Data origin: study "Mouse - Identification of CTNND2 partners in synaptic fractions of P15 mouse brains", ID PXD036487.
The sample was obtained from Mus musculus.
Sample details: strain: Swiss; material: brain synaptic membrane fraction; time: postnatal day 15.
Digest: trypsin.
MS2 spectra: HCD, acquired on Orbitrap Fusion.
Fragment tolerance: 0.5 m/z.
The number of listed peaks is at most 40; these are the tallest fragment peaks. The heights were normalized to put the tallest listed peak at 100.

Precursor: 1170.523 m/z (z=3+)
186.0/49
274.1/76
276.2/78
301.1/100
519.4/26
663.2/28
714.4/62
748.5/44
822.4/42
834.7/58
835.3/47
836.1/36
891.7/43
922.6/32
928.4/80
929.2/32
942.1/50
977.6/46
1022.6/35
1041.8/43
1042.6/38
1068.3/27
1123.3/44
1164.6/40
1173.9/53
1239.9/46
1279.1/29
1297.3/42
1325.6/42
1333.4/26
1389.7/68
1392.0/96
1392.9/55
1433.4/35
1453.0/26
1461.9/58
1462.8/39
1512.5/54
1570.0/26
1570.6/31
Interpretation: ANDADTGSNADMTYSITNGDGIGVFSISTDKDTR (confidence 0.99)
Modified residues: none | Calculated mass: 3508.5536 Da | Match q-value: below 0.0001 | Source protein: Cadherin 18 (Cdh18, E9Q9Q6) | Protein positions: 292-325 | Taxon: Mus musculus | Measured neutral mass: 3508.547 Da
Fragment ions: b2 at 186.0, y2 at 276.2, b3 at 301.1, y4 at 519.4, y12++ at 663.2, y14++ at 748.5, y7 at 822.4, y17++ at 891.7, y18++ at 942.1, y9 at 1022.6, y20++ at 1041.8, y21++ at 1123.3, precursor-H2O+++ at 1164.6, y22++ at 1173.9, y23++ at 1239.9, b26-H2O++ at 1279.1, y24++ at 1297.3, y12 at 1325.6, y26++ at 1389.7, y27++ at 1433.4, y28-H2O++ or y28-NH3++ at 1453.0, y28++ at 1461.9, y29++ at 1512.5, y30++ at 1570.0